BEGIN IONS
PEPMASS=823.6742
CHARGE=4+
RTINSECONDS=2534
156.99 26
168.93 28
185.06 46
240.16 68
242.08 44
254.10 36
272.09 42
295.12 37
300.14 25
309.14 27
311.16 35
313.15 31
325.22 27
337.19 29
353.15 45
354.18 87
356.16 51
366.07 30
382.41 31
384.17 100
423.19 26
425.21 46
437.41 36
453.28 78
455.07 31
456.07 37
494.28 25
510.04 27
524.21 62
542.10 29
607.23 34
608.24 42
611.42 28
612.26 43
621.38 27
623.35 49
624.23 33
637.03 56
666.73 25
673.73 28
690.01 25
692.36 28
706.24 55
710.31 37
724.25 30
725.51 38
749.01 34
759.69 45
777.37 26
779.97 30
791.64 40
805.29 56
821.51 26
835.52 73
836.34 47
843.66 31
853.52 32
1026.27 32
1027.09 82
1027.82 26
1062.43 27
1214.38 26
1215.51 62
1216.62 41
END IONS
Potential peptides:
- ALKLPNLVDMAAQVAAGM(ox)AYIERM(ox)NYIHR, 0.50
- ALKLPNLVDM(ox)AAQVAAGMAYIERM(ox)NYIHR, 0.35
The doubt is over which residue is modified.
Protein: Tyrosine-protein kinase Fyn (FYN, P06241)
Location: 361-389
Precursor neutral mass: 3290.668 Da
Matched peaks (top candidate): 185.06 = b2; 313.15 = b3; 425.21 = y3; 724.25 = b14-H2O++ or b14-NH3++; 821.51 = a8; 1027.82 = y17++

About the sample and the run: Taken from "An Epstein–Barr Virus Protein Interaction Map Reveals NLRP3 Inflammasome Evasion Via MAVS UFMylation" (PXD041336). Sample: Homo sapiens. The sample: strain: P3HR-1 ZHT/RHT (Burkitt lymphoma B cell line, type II EBV); material: cells; genotype: doxycycline-inducible HA-tagged EBV ORF; treatment: lytic induction (4-hydroxytamoxifen 400 nM and sodium butyrate 500 µM) plus doxycycline 5 µg/ml bait induction; time: 24 h lytic induction, 15 h doxycycline; medium: RPMI-1640 with 10% FBS; extract: anti-HA affinity purification, HA peptide elution. Digestion of the proteins employed trypsin. Fragmentation: HCD; instrument: Orbitrap Fusion Lumos. MS2 resolution: low (0.5 m/z tolerance).